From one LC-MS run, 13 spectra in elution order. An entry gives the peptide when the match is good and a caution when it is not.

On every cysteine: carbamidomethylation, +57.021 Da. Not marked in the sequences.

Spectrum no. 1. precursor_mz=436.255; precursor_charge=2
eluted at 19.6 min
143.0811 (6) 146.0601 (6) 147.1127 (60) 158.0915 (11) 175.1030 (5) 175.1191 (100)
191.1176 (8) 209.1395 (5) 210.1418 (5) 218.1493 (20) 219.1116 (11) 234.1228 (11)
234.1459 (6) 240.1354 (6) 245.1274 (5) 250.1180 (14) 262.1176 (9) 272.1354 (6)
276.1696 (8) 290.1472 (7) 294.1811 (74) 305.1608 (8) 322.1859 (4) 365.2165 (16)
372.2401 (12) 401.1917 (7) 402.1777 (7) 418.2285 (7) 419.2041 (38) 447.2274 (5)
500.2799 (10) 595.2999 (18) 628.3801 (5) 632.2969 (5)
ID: unidentified

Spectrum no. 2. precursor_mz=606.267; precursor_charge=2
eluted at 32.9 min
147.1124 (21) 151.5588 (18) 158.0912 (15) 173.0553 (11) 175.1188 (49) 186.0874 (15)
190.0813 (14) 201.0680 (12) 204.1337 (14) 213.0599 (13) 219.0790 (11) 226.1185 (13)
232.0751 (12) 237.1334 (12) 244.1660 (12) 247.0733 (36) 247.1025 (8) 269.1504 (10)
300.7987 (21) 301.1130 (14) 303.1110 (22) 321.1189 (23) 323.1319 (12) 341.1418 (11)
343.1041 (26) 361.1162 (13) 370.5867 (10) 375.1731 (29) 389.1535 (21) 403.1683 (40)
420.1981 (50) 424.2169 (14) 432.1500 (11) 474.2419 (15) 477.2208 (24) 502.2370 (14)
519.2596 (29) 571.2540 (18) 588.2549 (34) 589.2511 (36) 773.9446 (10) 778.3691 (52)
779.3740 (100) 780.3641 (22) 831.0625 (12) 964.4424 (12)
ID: unidentified

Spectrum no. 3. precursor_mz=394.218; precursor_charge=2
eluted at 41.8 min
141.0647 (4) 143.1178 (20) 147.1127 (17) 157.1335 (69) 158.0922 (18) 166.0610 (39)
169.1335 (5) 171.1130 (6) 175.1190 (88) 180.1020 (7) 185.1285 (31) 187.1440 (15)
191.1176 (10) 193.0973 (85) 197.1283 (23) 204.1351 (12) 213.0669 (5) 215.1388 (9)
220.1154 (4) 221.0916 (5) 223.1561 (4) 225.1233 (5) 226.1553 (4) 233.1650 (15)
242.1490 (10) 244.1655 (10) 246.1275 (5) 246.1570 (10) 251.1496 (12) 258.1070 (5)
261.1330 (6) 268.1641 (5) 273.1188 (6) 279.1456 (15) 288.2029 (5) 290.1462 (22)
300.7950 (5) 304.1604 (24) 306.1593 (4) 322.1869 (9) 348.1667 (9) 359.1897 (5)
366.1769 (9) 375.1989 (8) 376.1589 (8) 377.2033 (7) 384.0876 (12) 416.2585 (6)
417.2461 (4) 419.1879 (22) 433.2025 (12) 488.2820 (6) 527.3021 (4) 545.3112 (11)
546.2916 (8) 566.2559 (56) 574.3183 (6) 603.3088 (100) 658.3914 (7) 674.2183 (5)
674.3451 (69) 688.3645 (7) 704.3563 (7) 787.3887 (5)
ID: LAGIEER
Confidence: 95%
Mods: none; Calculated monoisotopic mass: 786.4236 Da; Protein match: Spectrin beta chain (Sptbn1, A6JQC5); Position in protein: 824-830
Fragment ions: 603.31 y5, 175.12 y1, 674.35 y6, 157.13 a2, 185.13 b2, 304.16 y2, 143.12 GI-28 internal, 158.09 y1-17, 433.20 y3, 242.15 b3, 546.29 y4, 171.11 GI internal

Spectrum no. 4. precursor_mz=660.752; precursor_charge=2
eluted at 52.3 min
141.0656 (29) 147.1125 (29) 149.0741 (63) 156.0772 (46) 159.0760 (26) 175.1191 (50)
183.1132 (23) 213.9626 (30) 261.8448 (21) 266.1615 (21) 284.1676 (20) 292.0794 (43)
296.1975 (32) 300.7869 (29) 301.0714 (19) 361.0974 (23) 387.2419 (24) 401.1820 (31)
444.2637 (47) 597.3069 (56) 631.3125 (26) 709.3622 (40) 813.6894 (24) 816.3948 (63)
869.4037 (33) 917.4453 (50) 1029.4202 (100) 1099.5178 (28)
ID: MCCCSYNIGR
Confidence: 85%
Mods: only the fixed ones; Calculated monoisotopic mass: 1319.4879 Da; Protein match: Fibrillin-1 (Fbn1, A6HPX0); Position in protein: 1719-1728
Fragment ions: 1029.42 y8, 175.12 y1, 292.08 b2, 709.36 y6, 869.40 y7

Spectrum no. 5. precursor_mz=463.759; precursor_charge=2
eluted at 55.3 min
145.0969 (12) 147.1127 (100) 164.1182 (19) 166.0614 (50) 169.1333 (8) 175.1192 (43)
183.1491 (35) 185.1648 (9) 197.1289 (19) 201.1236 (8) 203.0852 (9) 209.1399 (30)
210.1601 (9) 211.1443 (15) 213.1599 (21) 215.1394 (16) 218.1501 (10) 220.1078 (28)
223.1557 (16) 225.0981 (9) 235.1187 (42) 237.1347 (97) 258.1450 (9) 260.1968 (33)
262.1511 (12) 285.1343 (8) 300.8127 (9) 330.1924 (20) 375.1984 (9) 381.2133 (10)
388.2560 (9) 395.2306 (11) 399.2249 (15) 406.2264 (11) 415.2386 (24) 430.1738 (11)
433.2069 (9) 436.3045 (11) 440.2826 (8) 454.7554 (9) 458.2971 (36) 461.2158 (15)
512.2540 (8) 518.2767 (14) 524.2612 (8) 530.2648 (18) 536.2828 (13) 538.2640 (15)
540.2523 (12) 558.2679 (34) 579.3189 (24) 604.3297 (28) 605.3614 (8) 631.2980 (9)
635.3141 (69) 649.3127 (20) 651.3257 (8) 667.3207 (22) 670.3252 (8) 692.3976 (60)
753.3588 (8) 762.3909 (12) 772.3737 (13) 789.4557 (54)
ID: HPLDGFLK
Confidence: 40%
Lower-ranked matches: HLPDGFLK (5%)
Two adjacent residues could be the other way round.
Fragment ions for the leading candidate: 147.11 y1, 692.40 y6, 789.46 y7, 235.12 b2, 260.20 y2, 579.32 y5, 667.32 b6, 330.19 b3-18, 649.31 b6-18, 530.26 PLDGF internal, 762.39 b7-18, 395.23 y7^2, 454.76 precursor-18^2, 433.21 LDGF internal

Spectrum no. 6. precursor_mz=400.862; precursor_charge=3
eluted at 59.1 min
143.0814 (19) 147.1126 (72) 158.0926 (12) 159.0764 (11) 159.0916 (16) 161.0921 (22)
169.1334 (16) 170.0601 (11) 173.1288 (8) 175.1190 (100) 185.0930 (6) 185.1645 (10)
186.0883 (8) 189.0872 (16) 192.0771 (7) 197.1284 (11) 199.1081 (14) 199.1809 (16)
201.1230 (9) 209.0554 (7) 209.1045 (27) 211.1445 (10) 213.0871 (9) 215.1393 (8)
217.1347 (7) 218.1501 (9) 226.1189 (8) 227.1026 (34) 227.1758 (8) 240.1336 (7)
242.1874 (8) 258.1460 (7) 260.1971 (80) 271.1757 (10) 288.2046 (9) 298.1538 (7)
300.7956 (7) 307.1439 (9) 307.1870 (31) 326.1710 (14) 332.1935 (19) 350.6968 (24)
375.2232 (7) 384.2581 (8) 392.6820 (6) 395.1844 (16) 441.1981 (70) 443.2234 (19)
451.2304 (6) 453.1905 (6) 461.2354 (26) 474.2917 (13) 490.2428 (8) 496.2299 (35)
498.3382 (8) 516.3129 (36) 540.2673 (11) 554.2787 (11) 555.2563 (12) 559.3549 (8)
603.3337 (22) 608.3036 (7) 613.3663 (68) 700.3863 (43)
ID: AHWTPFEGQK
Confidence: 85%
Mods: none; Calculated monoisotopic mass: 1199.5724 Da; Protein match: Multifunctional protein CAD (Cad, A0A8I5ZMM2); Position in protein: 1848-1857
Fragment ions: 147.11 y1, 496.23 b4, 209.10 b2, 461.24 y4, 332.19 y3, 443.22 y4-18, 189.09 b3-18^2, 395.18 b3, 159.09 immonium W, 608.30 y5, 258.15 y2-17
Likely interfering peptide: VPEVDIK/2 at m/z 400.23, with 197.13 b2, 260.20 y2, 326.17 b3, 375.22 y3, 474.29 y4, 540.27 b5, 603.33 y5, 700.39 y6

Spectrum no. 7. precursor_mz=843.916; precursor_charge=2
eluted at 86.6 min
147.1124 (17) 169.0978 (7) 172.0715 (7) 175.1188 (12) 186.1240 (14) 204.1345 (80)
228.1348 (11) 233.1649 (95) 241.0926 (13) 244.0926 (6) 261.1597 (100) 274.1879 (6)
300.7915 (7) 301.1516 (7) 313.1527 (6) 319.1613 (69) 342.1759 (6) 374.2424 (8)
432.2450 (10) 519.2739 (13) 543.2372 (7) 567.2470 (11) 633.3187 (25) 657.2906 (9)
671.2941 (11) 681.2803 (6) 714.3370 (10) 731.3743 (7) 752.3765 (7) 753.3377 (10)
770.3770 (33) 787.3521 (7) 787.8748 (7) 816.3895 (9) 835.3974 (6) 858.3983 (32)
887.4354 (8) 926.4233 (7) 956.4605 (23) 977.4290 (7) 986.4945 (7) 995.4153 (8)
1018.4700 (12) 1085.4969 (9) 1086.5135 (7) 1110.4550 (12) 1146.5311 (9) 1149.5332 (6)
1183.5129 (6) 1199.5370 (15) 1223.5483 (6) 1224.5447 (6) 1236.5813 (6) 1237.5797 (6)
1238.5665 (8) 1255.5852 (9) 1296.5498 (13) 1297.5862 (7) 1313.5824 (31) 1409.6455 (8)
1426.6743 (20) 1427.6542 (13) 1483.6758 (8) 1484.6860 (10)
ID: none found

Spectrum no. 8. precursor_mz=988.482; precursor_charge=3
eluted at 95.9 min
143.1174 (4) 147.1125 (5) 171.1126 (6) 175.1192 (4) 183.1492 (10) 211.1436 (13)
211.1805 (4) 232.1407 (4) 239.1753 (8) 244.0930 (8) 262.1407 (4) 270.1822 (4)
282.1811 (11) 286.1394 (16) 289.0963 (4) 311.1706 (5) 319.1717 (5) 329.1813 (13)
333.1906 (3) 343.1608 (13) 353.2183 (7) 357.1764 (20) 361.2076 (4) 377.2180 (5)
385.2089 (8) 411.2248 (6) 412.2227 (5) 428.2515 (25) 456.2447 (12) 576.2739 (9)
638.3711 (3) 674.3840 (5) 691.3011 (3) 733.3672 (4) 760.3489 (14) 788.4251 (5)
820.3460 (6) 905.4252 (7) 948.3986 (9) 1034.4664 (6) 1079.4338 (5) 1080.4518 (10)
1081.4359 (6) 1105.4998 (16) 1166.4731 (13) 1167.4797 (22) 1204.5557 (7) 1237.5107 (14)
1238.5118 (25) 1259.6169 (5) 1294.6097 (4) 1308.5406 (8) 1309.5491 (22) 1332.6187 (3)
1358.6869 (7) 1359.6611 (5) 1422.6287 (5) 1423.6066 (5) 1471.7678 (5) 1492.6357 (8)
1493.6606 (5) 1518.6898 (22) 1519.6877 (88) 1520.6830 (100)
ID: unidentified

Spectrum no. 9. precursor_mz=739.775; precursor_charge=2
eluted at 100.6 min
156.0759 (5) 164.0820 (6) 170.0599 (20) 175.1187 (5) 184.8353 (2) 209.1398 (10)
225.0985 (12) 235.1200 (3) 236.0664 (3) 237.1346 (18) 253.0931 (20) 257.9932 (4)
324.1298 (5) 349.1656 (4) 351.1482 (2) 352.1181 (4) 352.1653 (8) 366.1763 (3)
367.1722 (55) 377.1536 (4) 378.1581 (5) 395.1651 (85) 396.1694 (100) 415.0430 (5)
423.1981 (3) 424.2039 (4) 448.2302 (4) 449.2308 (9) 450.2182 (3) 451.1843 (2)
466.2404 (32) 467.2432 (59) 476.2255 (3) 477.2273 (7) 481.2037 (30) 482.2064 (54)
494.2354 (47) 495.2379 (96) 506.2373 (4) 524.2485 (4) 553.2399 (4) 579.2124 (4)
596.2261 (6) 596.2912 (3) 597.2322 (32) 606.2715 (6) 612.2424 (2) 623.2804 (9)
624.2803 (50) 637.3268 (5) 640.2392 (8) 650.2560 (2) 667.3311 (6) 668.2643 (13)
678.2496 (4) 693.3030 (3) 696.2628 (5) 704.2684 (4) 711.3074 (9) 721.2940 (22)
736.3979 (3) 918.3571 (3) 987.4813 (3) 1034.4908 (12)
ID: no confident match

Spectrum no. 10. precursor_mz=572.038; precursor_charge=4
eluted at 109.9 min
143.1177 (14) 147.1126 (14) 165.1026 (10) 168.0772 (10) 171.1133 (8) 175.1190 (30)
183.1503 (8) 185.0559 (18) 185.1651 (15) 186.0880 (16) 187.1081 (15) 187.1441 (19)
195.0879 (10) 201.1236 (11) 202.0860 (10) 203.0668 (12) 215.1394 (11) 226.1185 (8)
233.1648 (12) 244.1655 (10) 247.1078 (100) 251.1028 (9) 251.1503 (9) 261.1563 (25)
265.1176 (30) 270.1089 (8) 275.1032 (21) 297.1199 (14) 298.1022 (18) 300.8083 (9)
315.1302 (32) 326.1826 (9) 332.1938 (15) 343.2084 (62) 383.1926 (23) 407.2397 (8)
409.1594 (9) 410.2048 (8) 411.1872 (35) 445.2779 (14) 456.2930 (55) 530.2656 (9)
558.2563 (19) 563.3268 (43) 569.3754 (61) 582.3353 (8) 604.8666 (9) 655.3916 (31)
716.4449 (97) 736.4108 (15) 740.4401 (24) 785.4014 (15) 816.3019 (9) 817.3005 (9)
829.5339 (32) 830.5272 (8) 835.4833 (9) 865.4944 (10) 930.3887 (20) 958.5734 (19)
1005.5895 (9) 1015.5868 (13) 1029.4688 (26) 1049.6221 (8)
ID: unknown
A peptide near this m/z would explain some peaks: QGEIFLLPAR/2 at m/z 572.33, with 175.12 y1, 186.09 b2, 315.13 b3, 343.21 y3, 456.29 y4, 569.38 y5, 716.44 y6, 829.53 y7, 958.57 y8, 1015.59 y9

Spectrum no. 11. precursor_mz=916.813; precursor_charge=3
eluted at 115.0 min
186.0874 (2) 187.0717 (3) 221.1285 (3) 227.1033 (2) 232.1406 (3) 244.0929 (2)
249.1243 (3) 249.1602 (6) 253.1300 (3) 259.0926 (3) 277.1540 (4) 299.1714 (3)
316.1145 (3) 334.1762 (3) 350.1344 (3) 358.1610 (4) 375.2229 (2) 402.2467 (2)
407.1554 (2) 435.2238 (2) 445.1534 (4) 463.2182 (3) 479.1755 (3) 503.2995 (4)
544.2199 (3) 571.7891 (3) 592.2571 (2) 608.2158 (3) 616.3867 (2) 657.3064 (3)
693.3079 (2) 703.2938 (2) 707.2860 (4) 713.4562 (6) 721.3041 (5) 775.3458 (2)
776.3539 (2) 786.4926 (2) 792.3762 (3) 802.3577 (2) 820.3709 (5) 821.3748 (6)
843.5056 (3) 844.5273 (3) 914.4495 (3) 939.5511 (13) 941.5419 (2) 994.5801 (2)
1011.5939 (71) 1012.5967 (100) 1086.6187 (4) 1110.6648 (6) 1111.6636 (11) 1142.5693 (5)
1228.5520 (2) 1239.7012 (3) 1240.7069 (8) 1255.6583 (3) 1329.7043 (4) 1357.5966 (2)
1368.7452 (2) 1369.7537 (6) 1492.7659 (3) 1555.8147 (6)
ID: none found
A peptide near this m/z would explain some peaks: LYGEEEVPAGGIITGIGR/2 at m/z 915.99, with 232.14 y2, 277.15 b2, 334.18 b3, 402.25 y4, 463.22 b4, 592.26 b5, 721.30 b6, 820.37 b7, 843.51 y9, 1011.59 y11, 1110.66 y12, 1239.70 y13, 1368.75 y14

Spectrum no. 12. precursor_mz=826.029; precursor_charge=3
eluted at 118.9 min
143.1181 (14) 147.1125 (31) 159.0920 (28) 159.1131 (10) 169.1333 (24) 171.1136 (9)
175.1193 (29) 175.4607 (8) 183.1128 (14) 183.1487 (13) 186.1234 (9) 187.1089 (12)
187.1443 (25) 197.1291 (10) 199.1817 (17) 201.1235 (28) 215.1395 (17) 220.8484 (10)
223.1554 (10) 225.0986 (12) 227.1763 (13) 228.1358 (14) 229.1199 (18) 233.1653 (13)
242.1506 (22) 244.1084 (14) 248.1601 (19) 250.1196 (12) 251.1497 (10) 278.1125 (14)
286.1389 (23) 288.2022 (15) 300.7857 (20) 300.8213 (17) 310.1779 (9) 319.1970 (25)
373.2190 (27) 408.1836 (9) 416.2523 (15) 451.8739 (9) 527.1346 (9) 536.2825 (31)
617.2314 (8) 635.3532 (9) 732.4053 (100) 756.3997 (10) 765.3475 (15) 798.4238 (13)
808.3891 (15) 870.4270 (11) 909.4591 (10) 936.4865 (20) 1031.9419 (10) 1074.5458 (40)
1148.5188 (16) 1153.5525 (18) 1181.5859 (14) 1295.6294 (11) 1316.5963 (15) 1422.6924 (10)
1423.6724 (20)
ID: unidentified

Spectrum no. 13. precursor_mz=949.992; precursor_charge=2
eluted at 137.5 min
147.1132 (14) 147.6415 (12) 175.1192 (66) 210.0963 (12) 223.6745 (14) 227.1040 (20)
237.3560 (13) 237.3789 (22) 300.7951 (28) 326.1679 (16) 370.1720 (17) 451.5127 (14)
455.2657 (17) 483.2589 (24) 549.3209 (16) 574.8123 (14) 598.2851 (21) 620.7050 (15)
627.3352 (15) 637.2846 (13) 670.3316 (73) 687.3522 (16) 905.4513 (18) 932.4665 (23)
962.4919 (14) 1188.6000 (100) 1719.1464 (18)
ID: no confident match

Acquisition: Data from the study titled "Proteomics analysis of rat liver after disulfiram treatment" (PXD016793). Organism of origin: Rattus norvegicus. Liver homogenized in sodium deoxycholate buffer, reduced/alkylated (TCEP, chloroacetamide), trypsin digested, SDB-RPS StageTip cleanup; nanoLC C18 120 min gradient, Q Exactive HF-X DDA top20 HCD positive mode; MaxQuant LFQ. Sample conditions: strain: Sprague-Dawley; material: liver; treatment: disulfiram; dose: 100 mg/kg body weight; medium: standard diet; time: 12 weeks. Protease used: trypsin. The data were collected using HCD fragmentation.